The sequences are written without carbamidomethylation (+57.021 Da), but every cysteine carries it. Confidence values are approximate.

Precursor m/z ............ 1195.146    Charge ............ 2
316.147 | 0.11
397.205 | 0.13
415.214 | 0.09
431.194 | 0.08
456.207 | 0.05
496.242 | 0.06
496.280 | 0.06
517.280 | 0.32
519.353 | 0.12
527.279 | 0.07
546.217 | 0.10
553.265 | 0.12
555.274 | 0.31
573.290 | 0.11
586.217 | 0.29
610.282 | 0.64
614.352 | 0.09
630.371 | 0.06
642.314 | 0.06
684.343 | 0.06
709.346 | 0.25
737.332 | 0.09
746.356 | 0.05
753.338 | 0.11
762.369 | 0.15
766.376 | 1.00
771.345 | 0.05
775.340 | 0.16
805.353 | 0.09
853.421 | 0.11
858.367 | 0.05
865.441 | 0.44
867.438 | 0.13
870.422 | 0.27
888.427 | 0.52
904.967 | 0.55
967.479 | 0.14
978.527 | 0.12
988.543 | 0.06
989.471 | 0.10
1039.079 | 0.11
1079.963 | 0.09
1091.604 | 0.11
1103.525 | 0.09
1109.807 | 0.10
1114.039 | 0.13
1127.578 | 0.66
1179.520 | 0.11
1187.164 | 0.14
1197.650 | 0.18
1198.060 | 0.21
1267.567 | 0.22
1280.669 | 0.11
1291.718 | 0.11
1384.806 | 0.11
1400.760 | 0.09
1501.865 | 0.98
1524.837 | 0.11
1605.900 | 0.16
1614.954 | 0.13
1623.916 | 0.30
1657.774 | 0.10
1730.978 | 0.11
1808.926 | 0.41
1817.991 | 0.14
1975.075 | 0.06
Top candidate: DSIVSASDLPLSILIVGVGGADYK
Confidence: 98%
Runners-up: none
Mods: none | Elemental formula: C107H177N25O36 | Calculated mass: 2388.2788 Da | Bond coverage: 14 of 23
Fragment ions: 316.147 -> b3, 397.205 -> b4-H2O, 415.214 -> b4, 496.242 -> y4, 553.265 -> y5, 555.274 -> b6-H2O, 573.290 -> b6, 610.282 -> y6, 642.314 -> b7-H2O, 709.346 -> y7, 766.376 -> y8, 775.340 -> b8, 865.441 -> y9, 870.422 -> b9-H2O, 888.427 -> b9, 967.479 -> b10-H2O, 978.527 -> y10, 1091.604 -> y11, 1280.669 -> b13-H2O, 1291.718 -> y13, 1501.865 -> y15, 1524.837 -> b15, 1605.900 -> b16-H2O, 1614.954 -> y16, 1623.916 -> b16, 1975.075 -> y20

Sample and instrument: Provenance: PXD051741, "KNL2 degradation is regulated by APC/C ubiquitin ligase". The sample was taken from Arabidopsis thaliana. Recorded for this sample: extract: IgG bead affinity purification, in-gel tryptic digest. The proteins underwent trypsin digestion. The mass spectrometer used for acquisition was maXis.